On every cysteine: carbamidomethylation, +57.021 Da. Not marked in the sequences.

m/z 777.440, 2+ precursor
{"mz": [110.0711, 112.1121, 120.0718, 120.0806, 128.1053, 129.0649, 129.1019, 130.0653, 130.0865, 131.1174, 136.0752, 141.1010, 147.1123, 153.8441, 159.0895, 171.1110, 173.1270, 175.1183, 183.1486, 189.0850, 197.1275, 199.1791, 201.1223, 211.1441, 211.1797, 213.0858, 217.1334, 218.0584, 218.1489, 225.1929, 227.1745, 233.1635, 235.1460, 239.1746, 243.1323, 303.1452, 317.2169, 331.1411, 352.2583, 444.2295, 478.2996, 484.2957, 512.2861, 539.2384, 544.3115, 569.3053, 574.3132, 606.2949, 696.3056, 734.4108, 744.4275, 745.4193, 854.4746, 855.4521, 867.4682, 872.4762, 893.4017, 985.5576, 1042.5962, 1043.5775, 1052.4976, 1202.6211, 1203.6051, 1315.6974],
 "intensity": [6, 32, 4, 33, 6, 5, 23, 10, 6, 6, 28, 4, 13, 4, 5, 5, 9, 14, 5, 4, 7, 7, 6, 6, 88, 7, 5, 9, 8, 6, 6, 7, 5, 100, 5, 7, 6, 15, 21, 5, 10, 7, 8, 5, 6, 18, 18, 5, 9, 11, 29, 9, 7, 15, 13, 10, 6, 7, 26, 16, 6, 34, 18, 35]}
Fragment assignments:
internal GA 129.0649
y1-H2O 129.1019
y1-NH3 130.0865
y1 147.1123
internal GL 171.1110
internal LL-CO 199.1791
y2-NH3 201.1223
a2 211.1797
internal CG 218.0584
y2 218.1489
internal LL 227.1745
b2 239.1746
y3 317.2169
internal LCG 331.1411
b3 352.2583
a4 484.2957
b4 512.2861
b5 569.3053
y6 574.3132
y8 744.4275
y9-H2O 854.4746
y9-NH3 855.4521
b8 867.4682
y9 872.4762
y10 985.5576
y11 1042.5962
y12 1202.6211
y13 1315.6974
Leading candidate: (+26)-VLLCGLQGLGAEVAK - 85%
Modifications: an acetaldehyde adduct on the N-terminus
Cleavages seen: 11 of 14
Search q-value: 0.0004

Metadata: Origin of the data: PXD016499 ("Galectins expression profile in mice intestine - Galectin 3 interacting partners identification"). Sample source (organism): Mus musculus. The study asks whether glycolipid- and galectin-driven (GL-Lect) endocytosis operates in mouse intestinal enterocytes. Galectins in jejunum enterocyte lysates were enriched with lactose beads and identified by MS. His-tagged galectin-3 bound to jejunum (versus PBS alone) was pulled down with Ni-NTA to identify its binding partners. Sample details: strain: C57BL/6; material: jejunum enterocytes. Proteins were digested with trypsin. How were the ions fragmented? By HCD.